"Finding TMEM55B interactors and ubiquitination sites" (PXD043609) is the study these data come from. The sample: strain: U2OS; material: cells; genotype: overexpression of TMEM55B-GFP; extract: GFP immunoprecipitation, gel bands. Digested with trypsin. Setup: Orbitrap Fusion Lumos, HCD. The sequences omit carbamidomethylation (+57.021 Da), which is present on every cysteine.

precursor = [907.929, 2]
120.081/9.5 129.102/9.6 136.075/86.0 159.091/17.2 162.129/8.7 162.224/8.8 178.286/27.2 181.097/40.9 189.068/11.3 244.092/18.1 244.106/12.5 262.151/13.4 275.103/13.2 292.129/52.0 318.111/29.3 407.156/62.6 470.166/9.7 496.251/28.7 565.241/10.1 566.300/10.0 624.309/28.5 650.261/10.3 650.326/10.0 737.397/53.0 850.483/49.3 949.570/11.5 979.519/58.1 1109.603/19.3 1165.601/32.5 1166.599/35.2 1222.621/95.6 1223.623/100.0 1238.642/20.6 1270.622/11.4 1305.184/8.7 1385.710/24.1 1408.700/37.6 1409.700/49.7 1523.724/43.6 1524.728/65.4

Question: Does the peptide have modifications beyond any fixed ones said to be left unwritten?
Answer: The answer is no.

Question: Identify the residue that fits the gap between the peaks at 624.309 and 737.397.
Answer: A gap of 113.088 fits leucine or isoleucine (L/I), residue mass 113.084.

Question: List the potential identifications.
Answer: YQDWGWEILQSFSR
Match confidence: 0.99

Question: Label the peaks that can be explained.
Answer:
ion	m/z
F immonium	120.08
Y immonium	136.08
W immonium	159.09
int QD	244.09
int WG	244.11
y2+	262.15
b2-NH3+	275.10
b2+	292.13
b3+	407.16
y4+	496.25
y5+	624.31
b5+	650.26
y6+	737.40
y7+	850.48
y8+	979.52
y9+	1165.60
y9+ isotope	1166.60
y10+	1222.62
y10+ isotope	1223.62
y11+	1408.70
y11+ isotope	1409.70
y12+	1523.72
y12+ isotope	1524.73

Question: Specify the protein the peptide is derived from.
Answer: Endoplasmic reticulum mannosyl-oligosaccharide 1,2-alpha-mannosidase (MAN1B1, Q9UKM7), residues 616 to 629.